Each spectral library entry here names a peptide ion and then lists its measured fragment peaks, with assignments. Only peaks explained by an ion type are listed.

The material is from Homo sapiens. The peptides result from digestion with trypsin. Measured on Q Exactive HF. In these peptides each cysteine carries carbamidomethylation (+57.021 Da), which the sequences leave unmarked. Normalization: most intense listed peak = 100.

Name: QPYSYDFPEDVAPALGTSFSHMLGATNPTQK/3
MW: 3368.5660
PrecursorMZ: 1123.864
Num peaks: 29
342.129 31 int(PED)
372.153 18 b3-NH3+
459.186 35 b4-NH3+
473.271 56 y4+
512.236 24 int(PEDVA)
529.189 22 int(YSYD)
587.319 17 y5+
622.251 19 b5-NH3+
688.365 18 y6+
736.294 27 b6-H2O+
737.277 67 b6-NH3+
816.420 43 y8+
883.356 25 b7-H2O+
901.368 17 b7+
929.504 36 y9+
979.485 76 y19++
1015.010 36 y20++
1060.551 23 y10+
1117.852 53 prec-H2O+++
1197.606 23 y11+
1226.606 17 y24-NH3++
1235.121 100 y24++
1284.625 27 y12+
1308.660 43 y25++
1394.585 43 b12-H2O+
1431.683 19 y13+
1518.743 18 y14+
1676.802 47 y16+
1957.988 70 y19+
Conf.: 99%